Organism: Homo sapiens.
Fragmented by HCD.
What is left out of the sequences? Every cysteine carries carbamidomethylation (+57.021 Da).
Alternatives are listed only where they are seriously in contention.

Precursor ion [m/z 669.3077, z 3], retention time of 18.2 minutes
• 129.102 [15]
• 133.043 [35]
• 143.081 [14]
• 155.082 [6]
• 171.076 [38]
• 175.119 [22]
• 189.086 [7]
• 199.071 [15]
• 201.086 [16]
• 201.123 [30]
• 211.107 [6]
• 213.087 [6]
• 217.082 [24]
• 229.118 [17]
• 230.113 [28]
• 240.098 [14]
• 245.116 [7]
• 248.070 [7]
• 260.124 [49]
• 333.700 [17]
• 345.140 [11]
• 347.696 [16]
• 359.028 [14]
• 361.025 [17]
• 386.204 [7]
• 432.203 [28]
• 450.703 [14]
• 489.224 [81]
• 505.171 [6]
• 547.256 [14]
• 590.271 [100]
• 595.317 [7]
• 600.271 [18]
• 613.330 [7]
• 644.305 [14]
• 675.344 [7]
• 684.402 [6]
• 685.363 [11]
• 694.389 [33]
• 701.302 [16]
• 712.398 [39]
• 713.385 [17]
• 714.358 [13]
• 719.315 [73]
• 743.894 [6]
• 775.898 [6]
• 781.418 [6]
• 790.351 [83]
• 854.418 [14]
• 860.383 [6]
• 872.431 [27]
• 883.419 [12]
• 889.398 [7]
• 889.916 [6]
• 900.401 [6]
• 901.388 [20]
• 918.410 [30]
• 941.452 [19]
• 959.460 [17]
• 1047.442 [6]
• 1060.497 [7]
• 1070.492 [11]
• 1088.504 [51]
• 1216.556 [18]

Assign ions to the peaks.
133.043  imm C(cam)
155.082  int. GP
175.119  y1
189.086  int. SE-CO
199.071  int. SE-H2O
201.086  int. AE
201.123  a2
211.107  b2-H2O
217.082  int. SE
229.118  b2
245.116  y4(2+)
248.070  int. CS
345.140  int. SEQ
347.696  b6-H2O(2+)
432.203  y3
450.703  y8-H2O(2+)
489.224  y4
505.171  int. CSEQ
590.271  y5
595.317  b5-H2O
600.271  b10-NH3(2+)
613.330  b5
644.305  b11(2+)
684.402  a6
694.389  b6-H2O
701.302  y6-H2O
712.398  b6
719.315  y6
790.351  y7
854.418  b7-H2O
872.431  b7
889.398  y15(2+)
900.401  y8-H2O
901.388  y8-NH3
918.410  y8
941.452  b8-H2O
959.460  b8
1070.492  b9-H2O
1088.504  b9
1216.556  b10

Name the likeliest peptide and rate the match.
EVVREVCSEQAETGPCR 99%

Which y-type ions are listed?
y1, y3, y4, y5, y6, y7, y8 and y15.

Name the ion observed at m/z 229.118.
m/z 229.118: b2, the first 2 residues (EV), charge 1+.

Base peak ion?
The peak at m/z 590.271 is y5: the last 5 residues (TGPCR), charge 1+.